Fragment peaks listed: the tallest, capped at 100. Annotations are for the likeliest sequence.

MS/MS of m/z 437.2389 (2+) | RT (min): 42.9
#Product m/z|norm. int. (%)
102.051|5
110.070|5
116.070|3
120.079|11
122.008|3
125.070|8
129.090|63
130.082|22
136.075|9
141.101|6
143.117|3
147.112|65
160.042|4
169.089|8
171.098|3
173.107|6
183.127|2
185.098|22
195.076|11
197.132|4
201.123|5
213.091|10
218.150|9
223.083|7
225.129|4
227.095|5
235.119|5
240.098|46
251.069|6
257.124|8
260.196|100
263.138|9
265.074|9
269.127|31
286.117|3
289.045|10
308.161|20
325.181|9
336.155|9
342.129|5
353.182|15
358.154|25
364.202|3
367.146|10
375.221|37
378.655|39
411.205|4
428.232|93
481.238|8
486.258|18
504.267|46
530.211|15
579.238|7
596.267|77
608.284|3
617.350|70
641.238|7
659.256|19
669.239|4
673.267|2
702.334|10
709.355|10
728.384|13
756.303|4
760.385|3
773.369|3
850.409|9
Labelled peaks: 147.112 = y1 +K | 260.196 = y2 +L | 375.221 = y3 +D | 504.267 = y4 +E | 617.350 = y5 +L | 257.124 = b2 +QQ | 486.258 = y4-H2O | 728.384 = y6-NH3 | 364.202 = y6-H2O++ | 240.098 = b2-NH3 | 353.182 = b3-NH3 | 481.238 = b4-H2O | 596.267 = b5-H2O | 709.355 = b6-H2O | 428.232 = prec-H2O++
Rank 1: QQLEDLK (confidence 98%)
PTMs: none
Formula: C37H64N10O14
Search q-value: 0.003
Neutral mass: 872.463 Da

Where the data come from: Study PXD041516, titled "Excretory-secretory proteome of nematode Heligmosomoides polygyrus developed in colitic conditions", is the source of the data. The analysed material came from Heligmosomoides polygyrus bakeri. Experimental condition: material: excretory-secretory products; time: L4 stage (6 days post infection). The proteins were cleaved with trypsin. Instrument: LTQ Orbitrap Elite.